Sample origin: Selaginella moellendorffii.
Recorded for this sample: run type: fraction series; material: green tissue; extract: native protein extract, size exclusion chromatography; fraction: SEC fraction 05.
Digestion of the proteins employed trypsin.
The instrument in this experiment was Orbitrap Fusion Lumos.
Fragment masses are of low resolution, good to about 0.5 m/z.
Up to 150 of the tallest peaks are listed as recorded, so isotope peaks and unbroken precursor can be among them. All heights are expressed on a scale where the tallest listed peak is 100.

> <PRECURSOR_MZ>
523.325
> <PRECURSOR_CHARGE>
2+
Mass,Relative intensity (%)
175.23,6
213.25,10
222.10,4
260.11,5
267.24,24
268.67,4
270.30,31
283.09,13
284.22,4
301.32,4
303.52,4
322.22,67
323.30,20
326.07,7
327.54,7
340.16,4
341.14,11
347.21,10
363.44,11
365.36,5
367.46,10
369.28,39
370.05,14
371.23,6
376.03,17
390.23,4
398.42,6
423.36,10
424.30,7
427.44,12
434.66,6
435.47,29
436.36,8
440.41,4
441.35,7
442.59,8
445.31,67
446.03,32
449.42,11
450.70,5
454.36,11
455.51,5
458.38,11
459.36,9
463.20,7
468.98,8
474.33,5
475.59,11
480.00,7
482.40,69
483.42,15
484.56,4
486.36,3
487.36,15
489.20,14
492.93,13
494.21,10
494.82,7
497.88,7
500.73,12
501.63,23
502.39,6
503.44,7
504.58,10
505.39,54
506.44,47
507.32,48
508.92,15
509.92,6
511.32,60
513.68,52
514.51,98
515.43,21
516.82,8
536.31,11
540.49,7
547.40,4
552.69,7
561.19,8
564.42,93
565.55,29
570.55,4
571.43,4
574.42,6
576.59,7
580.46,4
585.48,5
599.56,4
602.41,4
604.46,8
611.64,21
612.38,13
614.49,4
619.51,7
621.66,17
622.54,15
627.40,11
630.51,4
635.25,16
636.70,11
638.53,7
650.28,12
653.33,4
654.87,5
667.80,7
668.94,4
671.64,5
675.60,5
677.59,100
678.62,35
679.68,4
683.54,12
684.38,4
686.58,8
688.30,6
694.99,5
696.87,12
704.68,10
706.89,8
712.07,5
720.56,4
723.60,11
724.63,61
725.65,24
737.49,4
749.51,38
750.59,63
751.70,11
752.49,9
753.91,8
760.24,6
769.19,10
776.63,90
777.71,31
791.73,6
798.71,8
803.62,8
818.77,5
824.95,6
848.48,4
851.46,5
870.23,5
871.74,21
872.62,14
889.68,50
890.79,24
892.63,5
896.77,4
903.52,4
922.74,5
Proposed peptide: GVIVLELFR (prob. 99%)
Modifications: none; Molecular formula: C50H84N12O12; Explained intensity: 43%; Backbone bonds with an ion: 7 of 8; Neutral mass: 1044.635 Da
Ions assigned: y(1)+ (175.23), y(2)+ (322.22), y(3)+ (435.47), y(4)+ (564.42), y(5)+ (677.59), y(6)+ (776.63), y(7)+ (889.68), y(7)++ (445.31), b(3)+ (270.30), b(4)+ (369.28), b(5)+ (482.40), b(6)+ (611.64), b(7)+ (724.63), b(8)+ (871.74), p-H2O++ (514.51), y(3)+ isotope (436.36), b(5)+ isotope (483.42), y(4)+ isotope (565.55), y(5)+ isotope (678.62), b(7)+ isotope (725.65), y(6)+ isotope (777.71), b(8)+ isotope (872.62), y(7)+ isotope (890.79)